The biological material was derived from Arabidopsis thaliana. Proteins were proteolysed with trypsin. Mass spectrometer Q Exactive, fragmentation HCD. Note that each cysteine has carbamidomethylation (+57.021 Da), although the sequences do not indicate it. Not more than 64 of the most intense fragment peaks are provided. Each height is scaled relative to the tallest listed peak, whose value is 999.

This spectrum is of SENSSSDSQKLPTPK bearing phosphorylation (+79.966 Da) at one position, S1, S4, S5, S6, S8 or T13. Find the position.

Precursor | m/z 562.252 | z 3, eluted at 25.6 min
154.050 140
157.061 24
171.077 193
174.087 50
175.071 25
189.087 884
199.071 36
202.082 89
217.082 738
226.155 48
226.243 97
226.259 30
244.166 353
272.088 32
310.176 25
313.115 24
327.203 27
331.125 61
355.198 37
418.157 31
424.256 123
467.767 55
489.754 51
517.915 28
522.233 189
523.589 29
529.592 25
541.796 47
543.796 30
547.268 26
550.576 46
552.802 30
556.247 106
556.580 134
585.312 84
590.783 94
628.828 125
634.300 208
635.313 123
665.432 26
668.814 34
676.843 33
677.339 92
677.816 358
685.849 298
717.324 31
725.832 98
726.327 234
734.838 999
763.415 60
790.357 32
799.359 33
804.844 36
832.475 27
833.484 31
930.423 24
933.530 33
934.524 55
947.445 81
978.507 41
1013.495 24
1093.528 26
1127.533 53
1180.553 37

Localized to T13: SENSSSDSQKLPT(+79.97)PK. The ion evidence from y4 at 522.233, y5 at 635.313 and y6 at 763.415 matches a modified T13 and not a modification on S8. Looking at y4 at 522.233, y5 at 635.313 and y6 at 763.415, the match is with T13, not with S6. Modification at T13 explains y4 at 522.233, y10++ at 590.783 and y5 at 635.313; modification at S5 does not.

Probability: 0.99
Peak assignments: internal SS-H2O = 157.061; internal NS-CO = 174.087; internal SS = 175.071; a2 = 189.087; b2-H2O = 199.071; internal NS = 202.082; b2 = 217.082; y2-H2O = 226.155; y2 = 244.166; b3-H2O = 313.115; y3-H3PO4 = 327.203; b3 = 331.125; b4 = 418.157; y4-H3PO4 = 424.256; y8++ = 489.754; y4 = 522.233; prec-H3PO4+++ = 529.592; y10-H3PO4++ = 541.796; y9++ = 547.268; prec-H2O+++ = 556.247; prec-NH3+++ = 556.580; y11-H3PO4++ = 585.312; y10++ = 590.783; y12-H3PO4++ = 628.828; y11++ = 634.300; y5 = 635.313; y6-H3PO4 = 665.432; y12-H2O++ = 668.814; y12++ = 677.816; y13-H3PO4++ = 685.849; y13-H2O++ = 725.832; y13-NH3++ = 726.327; y13++ = 734.838; y6 = 763.415; y14-H2O++ = 790.357; y14++ = 799.359; y8 = 978.507; y9 = 1093.528; y10 = 1180.553